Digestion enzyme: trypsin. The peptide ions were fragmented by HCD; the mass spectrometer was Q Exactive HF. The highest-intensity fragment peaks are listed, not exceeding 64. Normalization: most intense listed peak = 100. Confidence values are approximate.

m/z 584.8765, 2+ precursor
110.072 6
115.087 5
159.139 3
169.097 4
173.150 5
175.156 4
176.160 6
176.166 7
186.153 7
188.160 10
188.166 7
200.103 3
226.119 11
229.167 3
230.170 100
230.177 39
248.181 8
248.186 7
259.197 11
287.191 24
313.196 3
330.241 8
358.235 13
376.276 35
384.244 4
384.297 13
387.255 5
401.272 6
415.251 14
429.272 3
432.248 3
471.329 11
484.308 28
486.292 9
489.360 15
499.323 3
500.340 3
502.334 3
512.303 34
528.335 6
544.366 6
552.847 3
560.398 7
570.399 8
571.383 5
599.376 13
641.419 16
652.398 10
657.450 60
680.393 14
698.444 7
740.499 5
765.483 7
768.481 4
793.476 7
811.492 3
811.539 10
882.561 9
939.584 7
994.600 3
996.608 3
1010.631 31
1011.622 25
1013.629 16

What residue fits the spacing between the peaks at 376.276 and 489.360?
Here the gap is 113.084, a match for leucine or isoleucine (L/I) with its residue mass of 113.084.

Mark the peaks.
{"376.276": "y1", "489.360": "y2", "560.398": "y3", "657.450": "y4", "882.561": "y6", "287.191": "b1", "384.244": "b2", "512.303": "b3", "680.393": "b5", "793.476": "b6", "768.481": "y5-NH3", "259.197": "a1", "484.308": "a3", "652.398": "a5", "765.483": "a6", "230.170": "intact tag"}

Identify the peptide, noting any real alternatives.
[TMT6plex]-GPQPALK[TMT6plex]
ID confidence: 0.99

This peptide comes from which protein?
Protein phosphatase Slingshot homolog 3 (SSH3, Q8TE77), residues 592 to 598.